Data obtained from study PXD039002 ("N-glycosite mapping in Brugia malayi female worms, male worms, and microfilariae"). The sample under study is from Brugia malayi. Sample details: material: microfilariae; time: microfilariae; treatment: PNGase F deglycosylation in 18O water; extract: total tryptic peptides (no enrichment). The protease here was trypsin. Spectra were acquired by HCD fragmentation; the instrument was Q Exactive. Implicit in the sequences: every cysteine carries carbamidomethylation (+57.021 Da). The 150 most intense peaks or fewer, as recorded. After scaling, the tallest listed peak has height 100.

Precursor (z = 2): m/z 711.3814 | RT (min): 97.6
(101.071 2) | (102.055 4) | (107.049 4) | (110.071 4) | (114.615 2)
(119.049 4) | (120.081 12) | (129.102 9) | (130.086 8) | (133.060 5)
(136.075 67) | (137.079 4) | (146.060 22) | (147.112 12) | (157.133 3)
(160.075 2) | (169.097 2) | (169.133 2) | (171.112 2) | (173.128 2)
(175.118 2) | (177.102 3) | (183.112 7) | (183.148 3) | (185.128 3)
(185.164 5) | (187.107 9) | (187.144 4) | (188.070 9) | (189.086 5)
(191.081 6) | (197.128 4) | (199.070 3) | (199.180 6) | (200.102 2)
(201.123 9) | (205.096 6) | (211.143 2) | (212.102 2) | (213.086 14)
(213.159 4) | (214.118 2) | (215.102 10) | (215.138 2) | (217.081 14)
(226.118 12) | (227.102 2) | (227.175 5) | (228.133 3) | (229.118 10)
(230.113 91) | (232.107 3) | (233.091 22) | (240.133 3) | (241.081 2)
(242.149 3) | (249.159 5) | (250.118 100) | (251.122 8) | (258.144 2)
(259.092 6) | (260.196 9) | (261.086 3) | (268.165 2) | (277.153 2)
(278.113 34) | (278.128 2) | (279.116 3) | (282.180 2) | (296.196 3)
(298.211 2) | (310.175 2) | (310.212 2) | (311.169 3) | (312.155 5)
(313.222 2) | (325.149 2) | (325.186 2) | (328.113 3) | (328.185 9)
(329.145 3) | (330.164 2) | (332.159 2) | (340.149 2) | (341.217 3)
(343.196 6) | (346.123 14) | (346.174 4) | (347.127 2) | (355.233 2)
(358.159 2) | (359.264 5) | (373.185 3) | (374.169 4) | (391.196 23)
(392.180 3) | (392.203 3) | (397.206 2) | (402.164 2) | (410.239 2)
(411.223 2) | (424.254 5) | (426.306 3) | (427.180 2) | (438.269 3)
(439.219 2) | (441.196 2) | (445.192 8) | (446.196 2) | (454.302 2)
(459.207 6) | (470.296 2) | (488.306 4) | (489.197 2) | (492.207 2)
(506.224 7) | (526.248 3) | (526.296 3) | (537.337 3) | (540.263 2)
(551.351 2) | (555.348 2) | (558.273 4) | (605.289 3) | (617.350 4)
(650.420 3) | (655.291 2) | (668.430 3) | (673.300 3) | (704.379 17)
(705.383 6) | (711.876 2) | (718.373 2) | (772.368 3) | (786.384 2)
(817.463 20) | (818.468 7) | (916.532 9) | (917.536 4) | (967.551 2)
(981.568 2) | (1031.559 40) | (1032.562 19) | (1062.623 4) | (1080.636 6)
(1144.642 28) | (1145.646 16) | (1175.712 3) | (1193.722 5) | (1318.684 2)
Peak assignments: 147.112 (y1 +K), 260.196 (y2 +I), 359.264 (y3 +V), 488.306 (y4 +E), 617.350 (y5 +E), 704.379 (y6 +S), 817.463 (y7 +L), 916.532 (y8 +V), 1031.559 (y9 +D), 1144.642 (y10 +I), 278.113 (b2 +NY), 391.196 (b3 +I), 506.224 (b4 +D), 605.289 (b5 +V), 718.373 (b6 +L), 129.102 (y1-H2O), 130.086 (y1-NH3), 470.296 (y4-H2O), 261.086 (b2-NH3), 373.185 (b3-H2O), 374.169 (b3-NH3), 489.197 (b4-NH3), 250.118 (a2), 173.128 (int LS-CO), 183.112 (int LS-H2O), 185.164 (int VL-CO), 187.107 (int DV-CO), 189.086 (int SE-CO), 199.070 (int SE-H2O), 201.123 (int LS), 213.159 (int VL), 215.102 (int DV), 217.081 (int SE), 229.118 (int ID), 241.081 (int EE-H2O), 249.159 (int YI-CO), 259.092 (int EE), 277.153 (int YI), 312.155 (int LSE-H2O), 328.113 (int SEE-H2O), 328.185 (int IDV), 330.164 (int LSE), 340.149 (int EEV-H2O), 346.123 (int SEE), 358.159 (int EEV), 392.180 (int YID), 445.192 (int SEEV), 459.207 (int LSEE), 102.055 (immonium E), 136.075 (immonium Y), 137.079 (immonium Y 13C), 251.122 (a2 13C), 279.116 (b2 13C), 347.127 (int SEE 13C), 392.203 (b3 13C), 446.196 (int SEEV 13C), 705.383 (y6 13C), 818.468 (y7 13C), 917.536 (y8 13C), 1032.562 (y9 13C), 1145.646 (y10 13C)
Assignment: NYIDVLSEEVIK
Confidence in the match: secure
Other possibilities: none close
Modified residues: none
Molecular formula: C64H104N14O22
Precursor mass error: +2.3 ppm
Matched intensity: 61%
Cleavages seen: 10 of 11
Protein's organism: Brugia malayi
Neutral mass: 1420.748 Da
Order not fixed by the main ion series: N1-Y2